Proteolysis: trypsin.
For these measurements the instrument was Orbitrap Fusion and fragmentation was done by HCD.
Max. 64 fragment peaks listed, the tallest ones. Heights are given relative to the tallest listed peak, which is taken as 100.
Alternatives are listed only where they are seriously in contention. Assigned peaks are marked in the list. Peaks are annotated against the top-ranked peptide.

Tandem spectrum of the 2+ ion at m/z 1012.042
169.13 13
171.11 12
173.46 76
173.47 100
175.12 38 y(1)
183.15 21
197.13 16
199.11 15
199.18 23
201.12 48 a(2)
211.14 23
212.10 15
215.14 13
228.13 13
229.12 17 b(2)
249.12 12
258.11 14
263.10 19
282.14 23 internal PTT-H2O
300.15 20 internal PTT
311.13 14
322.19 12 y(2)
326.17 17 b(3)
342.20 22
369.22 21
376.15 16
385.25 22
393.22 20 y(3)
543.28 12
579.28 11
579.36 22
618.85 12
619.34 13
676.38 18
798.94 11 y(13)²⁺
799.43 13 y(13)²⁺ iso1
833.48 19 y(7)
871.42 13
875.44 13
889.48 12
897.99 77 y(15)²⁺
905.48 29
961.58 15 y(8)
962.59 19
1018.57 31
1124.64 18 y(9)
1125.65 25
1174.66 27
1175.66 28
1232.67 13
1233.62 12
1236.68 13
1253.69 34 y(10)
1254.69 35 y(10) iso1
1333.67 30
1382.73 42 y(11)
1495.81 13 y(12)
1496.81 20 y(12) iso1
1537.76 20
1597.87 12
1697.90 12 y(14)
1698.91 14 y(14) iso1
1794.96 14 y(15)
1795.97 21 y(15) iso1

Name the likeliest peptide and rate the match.
1) DIPTTLEEYKDVLIAFR | 99%

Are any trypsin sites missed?
Missed cleavages: 1; C-terminal to K10.